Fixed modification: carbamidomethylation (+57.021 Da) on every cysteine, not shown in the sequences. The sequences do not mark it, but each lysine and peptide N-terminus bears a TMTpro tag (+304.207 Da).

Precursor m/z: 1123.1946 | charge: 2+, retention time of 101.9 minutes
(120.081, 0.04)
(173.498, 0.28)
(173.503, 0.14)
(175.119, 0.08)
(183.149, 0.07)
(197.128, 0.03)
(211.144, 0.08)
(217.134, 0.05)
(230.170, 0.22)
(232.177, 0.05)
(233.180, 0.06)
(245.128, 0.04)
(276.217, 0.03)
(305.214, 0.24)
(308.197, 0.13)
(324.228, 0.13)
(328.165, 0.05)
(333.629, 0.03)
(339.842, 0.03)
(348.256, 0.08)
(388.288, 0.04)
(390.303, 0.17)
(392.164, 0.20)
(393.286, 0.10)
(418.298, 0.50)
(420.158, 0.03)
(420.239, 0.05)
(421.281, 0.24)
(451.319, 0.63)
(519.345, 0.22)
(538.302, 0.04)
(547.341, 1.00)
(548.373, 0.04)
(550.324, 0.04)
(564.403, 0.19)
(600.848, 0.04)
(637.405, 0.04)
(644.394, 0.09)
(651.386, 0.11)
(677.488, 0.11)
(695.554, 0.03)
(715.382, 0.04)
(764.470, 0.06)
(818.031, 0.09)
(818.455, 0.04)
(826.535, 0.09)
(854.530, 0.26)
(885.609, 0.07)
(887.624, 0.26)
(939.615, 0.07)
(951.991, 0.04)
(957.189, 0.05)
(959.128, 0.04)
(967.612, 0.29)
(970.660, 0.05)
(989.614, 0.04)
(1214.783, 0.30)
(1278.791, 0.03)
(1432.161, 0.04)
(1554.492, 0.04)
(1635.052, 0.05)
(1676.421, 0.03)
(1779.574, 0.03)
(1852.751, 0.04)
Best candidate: LEPPLIPFM[+15.9949]PLLIK
Estimated probability: 99%
Also possible: none in contention
Calculated monoisotopic mass: 2244.3817 Da; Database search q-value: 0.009; From protein: Rap guanine nucleotide exchange factor 4 (Rapgef4, Q9Z1C7); Location: 341-354; Species: Rattus norvegicus; Stretches of unproven order: P4-L5, P7-M9, P10-L11
Peaks accounted for: 120.08 immonium F, 183.15 int. PL-28, 211.14 int. PL, 217.13 int. PF-28, 245.13 int. PF, 305.21 whole tag, 308.20 int. PPL, 324.23 int. PLI, 390.30 a1, 392.16 int. PFM[+15.9949], 418.30 b1, 421.28 int. PPLI, 451.32 y1, 519.35 a2, 547.34 b2, 564.40 y2, 644.39 b3, 677.49 y3, 715.38 int. PLIPFM[+15.9949], 826.54 a5, 854.53 b5, 887.62 y5, 939.62 a6, 967.61 b6, 970.66 y6-64, 1214.78 y8-64, 1278.79 y8, 1635.05 y12-64

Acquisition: Sample: Rattus norvegicus. Sample conditions: material: whole brain. The protease used was trypsin. Setup: Orbitrap Fusion, HCD.